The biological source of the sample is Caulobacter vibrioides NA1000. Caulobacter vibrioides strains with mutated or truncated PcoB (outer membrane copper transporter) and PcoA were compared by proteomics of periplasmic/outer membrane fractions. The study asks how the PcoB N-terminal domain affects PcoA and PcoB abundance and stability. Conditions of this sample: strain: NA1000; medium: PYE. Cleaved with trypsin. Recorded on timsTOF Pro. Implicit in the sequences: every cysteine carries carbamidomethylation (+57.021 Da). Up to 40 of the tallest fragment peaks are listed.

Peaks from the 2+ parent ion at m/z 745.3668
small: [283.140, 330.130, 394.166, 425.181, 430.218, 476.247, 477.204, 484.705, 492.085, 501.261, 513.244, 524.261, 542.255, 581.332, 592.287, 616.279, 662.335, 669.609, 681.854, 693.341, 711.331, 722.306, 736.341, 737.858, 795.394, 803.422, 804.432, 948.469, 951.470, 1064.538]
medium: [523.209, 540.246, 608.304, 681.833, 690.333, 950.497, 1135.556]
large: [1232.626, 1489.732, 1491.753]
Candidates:
- GAEPANFLDVGGGASK (confidence 90%)
Elemental formula: C64H100N18O23
Calculated mass: 1488.7209 Da
Intensity explained: 63%
Source protein: Succinate--CoA ligase [ADP-forming] subunit beta (sucC, B8GYZ1)
Observed mass: 1488.719 Da
Order not shown by the fragments: G1-E3, D9-V10, G11-K16
Peak assignments:
476.25: y6
690.33: y8
803.42: y9
950.50: y10
1064.54: y11
1135.56: y12
1232.63: y13
540.25: b6
524.26: y11-NH3^2+
608.30: y13-NH3^2+
523.21: b6-NH3
1489.73: precursor
283.14: int(PAN)